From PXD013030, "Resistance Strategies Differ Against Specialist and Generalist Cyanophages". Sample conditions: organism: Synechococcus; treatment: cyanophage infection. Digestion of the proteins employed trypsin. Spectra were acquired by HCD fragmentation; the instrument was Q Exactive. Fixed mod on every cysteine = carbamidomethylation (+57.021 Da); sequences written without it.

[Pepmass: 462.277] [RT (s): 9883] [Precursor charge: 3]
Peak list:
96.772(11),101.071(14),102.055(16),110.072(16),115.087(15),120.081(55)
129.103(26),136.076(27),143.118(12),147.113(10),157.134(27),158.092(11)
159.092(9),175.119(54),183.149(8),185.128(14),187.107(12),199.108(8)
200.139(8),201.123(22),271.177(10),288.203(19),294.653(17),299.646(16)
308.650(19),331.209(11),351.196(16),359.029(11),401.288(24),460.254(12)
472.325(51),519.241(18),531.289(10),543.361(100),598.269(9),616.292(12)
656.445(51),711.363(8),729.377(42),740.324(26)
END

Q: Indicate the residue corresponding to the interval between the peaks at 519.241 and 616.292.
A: Here the gap is 97.051, a match for proline (P) with its residue mass of 97.053.

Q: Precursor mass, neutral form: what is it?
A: First m/z − 1.00728, then × 3: 1383.809 Da.

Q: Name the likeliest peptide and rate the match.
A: {"TSKDSPIIAALIR": 0.99}

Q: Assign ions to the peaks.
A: y_1 175.119; y_2 288.203; y_3 401.288; y_4 472.325; y_5 543.361; y_6 656.445; b_5 519.241; b_6 616.292; b_6^2+ 308.650; b_7 729.377; y_1-NH3 158.092; y_2-NH3 271.177; b_6-H2O^2+ 299.646; b_7-H2O 711.363; int(IA-CO) 157.134; int(IA) 185.128